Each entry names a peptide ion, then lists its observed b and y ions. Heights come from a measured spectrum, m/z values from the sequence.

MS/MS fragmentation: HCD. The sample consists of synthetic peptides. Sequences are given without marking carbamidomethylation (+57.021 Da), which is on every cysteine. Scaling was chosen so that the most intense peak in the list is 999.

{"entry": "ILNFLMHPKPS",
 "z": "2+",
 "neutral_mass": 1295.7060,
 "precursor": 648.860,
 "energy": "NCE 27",
 "ions": [[203.103, 999, "y2"], [227.175, 519, "b2"], [331.198, 72, "y3"], [341.218, 291, "b3"], [428.250, 540, "y4"], [478.755, 57, "y8++"], [488.287, 195, "b4"], [535.776, 513, "y9++"], [547.813, 34, "b9++"], [565.309, 282, "y5"], [592.318, 377, "y10++"], [596.339, 24, "b10++"], [601.371, 83, "b5"], [696.350, 329, "y6"], [732.411, 67, "b6"], [809.434, 370, "y7"], [869.470, 426, "b7"], [956.502, 302, "y8"], [966.523, 29, "b8"], [1070.545, 803, "y9"], [1094.618, 399, "b9"], [1183.629, 113, "y10"]]}

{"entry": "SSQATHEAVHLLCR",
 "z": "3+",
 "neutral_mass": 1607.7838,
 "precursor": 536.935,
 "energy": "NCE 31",
 "ions": [[175.071, 310, "b2"], [175.119, 224, "y1"], [303.130, 108, "b3"], [335.150, 78, "y2"], [349.692, 612, "y5++"], [374.167, 151, "b4"], [399.226, 136, "y6++"], [434.745, 121, "y7++"], [448.234, 568, "y3"], [499.266, 180, "y8++"], [524.744, 230, "b10++"], [561.318, 720, "y4"], [567.795, 728, "y9++"], [618.319, 689, "y10++"], [653.838, 999, "y11++"], [698.377, 370, "y5"], [717.867, 327, "y12++"], [761.383, 231, "y13++"], [797.445, 151, "y6"], [812.353, 159, "b8"], [868.482, 206, "y7"], [911.422, 180, "b9"], [997.525, 174, "y8"]]}

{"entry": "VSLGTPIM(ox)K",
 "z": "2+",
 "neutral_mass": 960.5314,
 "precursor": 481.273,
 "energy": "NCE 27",
 "ions": [[147.113, 81, "y1"], [187.108, 751, "b2"], [252.646, 10, "y4++"], [294.148, 119, "y2"], [300.192, 19, "b3"], [303.170, 32, "y5++"], [331.681, 8, "y6++"], [357.213, 46, "b4"], [388.223, 256, "y7++"], [407.232, 23, "y3"], [431.739, 72, "y8++"], [458.261, 30, "b5"], [504.285, 664, "y4"], [555.314, 2, "b6"], [605.333, 192, "y5"], [662.354, 999, "y6"], [668.398, 4, "b7"], [775.438, 627, "y7"], [815.433, 8, "b8"], [862.470, 507, "y8"]]}

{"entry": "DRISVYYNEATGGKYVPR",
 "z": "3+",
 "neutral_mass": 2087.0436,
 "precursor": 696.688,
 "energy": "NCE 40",
 "ions": [[175.119, 278, "y1"], [186.124, 206, "y3++"], [272.135, 132, "b2"], [272.172, 612, "y2"], [331.703, 27, "y5++"], [360.214, 31, "y6++"], [371.240, 245, "y3"], [385.219, 43, "b3"], [388.724, 110, "y7++"], [439.248, 119, "y8++"], [472.251, 180, "b4"], [474.767, 32, "y9++"], [534.303, 628, "y4"], [570.770, 47, "b9++"], [571.320, 708, "b5"], [662.398, 92, "y5"], [719.420, 204, "y6"], [734.383, 999, "b6"], [776.441, 595, "y7"], [852.423, 8, "y15++"], [877.489, 566, "y8"], [897.446, 362, "b7"], [948.526, 297, "y9"], [1011.489, 304, "b8"], [1077.569, 112, "y10"], [1140.532, 129, "b9"], [1191.612, 71, "y11"], [1211.569, 27, "b10"], [1354.675, 22, "y12"], [1426.660, 12, "b13"]]}

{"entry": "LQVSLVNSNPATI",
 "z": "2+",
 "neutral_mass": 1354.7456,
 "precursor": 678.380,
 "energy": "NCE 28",
 "ions": [[132.102, 162, "y1"], [233.150, 793, "y2"], [242.150, 999, "b2"], [341.218, 338, "b3"], [401.239, 594, "y4"], [428.250, 137, "b4"], [515.282, 41, "y5"], [541.334, 196, "b5"], [640.403, 256, "b6"], [716.357, 104, "y7"], [754.446, 106, "b7"], [815.426, 52, "y8"], [841.478, 59, "b8"], [955.521, 397, "b9"], [1123.611, 91, "b11"]]}

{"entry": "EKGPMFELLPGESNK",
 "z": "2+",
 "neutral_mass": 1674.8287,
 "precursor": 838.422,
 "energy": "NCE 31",
 "ions": [[147.113, 150, "y1"], [258.145, 76, "b2"], [261.156, 75, "y2"], [315.166, 95, "b3"], [348.188, 137, "y3"], [477.230, 38, "y4"], [534.252, 54, "y5"], [631.305, 999, "y6"], [681.342, 32, "y12++"], [690.328, 52, "b6"], [744.389, 183, "y7"], [773.900, 100, "y14++"], [819.371, 30, "b7"], [857.473, 96, "y8"], [932.455, 33, "b8"], [986.515, 143, "y9"], [1045.539, 144, "b9"], [1133.584, 106, "y10"], [1264.624, 34, "y11"], [1328.656, 24, "b12"], [1361.677, 66, "y12"], [1418.698, 116, "y13"]]}

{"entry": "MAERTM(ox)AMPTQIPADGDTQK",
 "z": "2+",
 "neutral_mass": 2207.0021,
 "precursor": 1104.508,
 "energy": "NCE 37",
 "ions": [[147.113, 82, "y1"], [275.171, 85, "y2"], [376.219, 326, "y3"], [488.229, 93, "b4"], [491.246, 78, "y4"], [548.267, 446, "y5"], [663.294, 280, "y6"], [734.332, 61, "y7"], [807.349, 70, "b7"], [831.384, 999, "y8"], [938.389, 277, "b8"], [944.468, 108, "y9"], [1136.490, 61, "b10"], [1173.575, 95, "y11"], [1264.548, 159, "b11"], [1270.627, 109, "y12"], [1377.632, 170, "b12"]]}

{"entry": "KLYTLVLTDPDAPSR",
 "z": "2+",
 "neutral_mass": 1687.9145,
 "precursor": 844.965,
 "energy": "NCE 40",
 "ions": [[175.119, 241, "y1"], [242.186, 56, "b2"], [262.151, 24, "y2"], [359.204, 112, "y3"], [405.250, 64, "b3"], [430.241, 973, "y4"], [506.297, 21, "b4"], [545.268, 13, "y5"], [619.381, 35, "b5"], [642.321, 999, "y6"], [718.450, 32, "b6"], [757.348, 30, "y7"], [858.395, 57, "y8"], [971.479, 102, "y9"], [1070.548, 96, "y10"], [1183.632, 58, "y11"], [1284.679, 33, "y12"], [1447.743, 15, "y13"]]}

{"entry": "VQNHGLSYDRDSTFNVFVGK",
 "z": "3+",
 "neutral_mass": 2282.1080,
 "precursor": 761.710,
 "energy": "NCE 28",
 "ions": [[147.113, 184, "y1"], [204.134, 764, "y2"], [228.134, 360, "b2"], [303.203, 366, "y3"], [342.177, 107, "b3"], [450.271, 213, "y4"], [479.236, 135, "b4"], [536.258, 72, "b5"], [635.333, 91, "y11++"], [643.300, 63, "b11++"], [649.342, 102, "b6"], [692.846, 24, "y12++"], [736.374, 32, "b7"], [737.339, 150, "b13++"], [810.874, 161, "b14++"], [817.894, 160, "y14++"], [867.895, 904, "b15++"], [874.436, 93, "y15++"], [902.947, 614, "y16++"], [917.429, 999, "b16++"], [971.476, 332, "y17++"], [990.964, 468, "b17++"], [998.531, 37, "y9"], [1014.464, 59, "b9"], [1028.498, 607, "y18++"], [1040.498, 206, "b18++"], [1069.009, 36, "b19++"]]}

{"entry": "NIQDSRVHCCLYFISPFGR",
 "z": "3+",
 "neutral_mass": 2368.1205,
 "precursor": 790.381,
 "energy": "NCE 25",
 "ions": [[175.119, 127, "y1"], [228.134, 153, "b2"], [475.744, 127, "b8++"], [476.262, 203, "y4"], [555.759, 187, "b9++"], [563.294, 436, "y5"], [635.774, 478, "b10++"], [676.378, 350, "y6"], [692.316, 707, "b11++"], [710.331, 180, "y11++"], [773.848, 785, "b12++"], [778.860, 86, "y12++"], [813.421, 80, "b7"], [823.446, 708, "y7"], [847.382, 419, "b13++"], [903.924, 253, "b14++"], [906.445, 79, "y14++"], [947.440, 217, "b15++"], [949.961, 188, "y15++"], [950.480, 279, "b8"], [986.509, 644, "y8"], [1007.475, 405, "y16++"], [1071.504, 999, "y17++"], [1419.655, 128, "y11"]]}

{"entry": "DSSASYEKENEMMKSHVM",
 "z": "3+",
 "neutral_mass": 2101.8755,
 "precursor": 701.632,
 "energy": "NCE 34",
 "ions": [[150.058, 477, "y1"], [203.066, 999, "b2"], [249.127, 547, "y2"], [290.098, 336, "b3"], [301.160, 19, "y5++"], [361.135, 187, "b4"], [366.680, 69, "y6++"], [386.186, 556, "y3"], [432.200, 145, "y7++"], [448.167, 138, "b5"], [473.218, 528, "y4"], [496.722, 50, "y8++"], [553.743, 53, "y9++"], [601.313, 640, "y5"], [618.265, 70, "y10++"], [620.752, 66, "b11++"], [682.312, 539, "y11++"], [732.353, 595, "y6"], [746.833, 350, "y12++"], [828.365, 474, "y13++"], [859.356, 50, "b15++"], [863.394, 568, "y7"], [871.881, 746, "y14++"], [907.400, 381, "y15++"], [927.885, 205, "b16++"], [950.916, 330, "y16++"], [992.436, 131, "y8"], [994.432, 43, "y17++"], [997.411, 92, "b9"], [1106.479, 200, "y9"], [1111.454, 72, "b10"], [1235.522, 206, "y10"], [1240.496, 86, "b11"], [1363.617, 44, "y11"]]}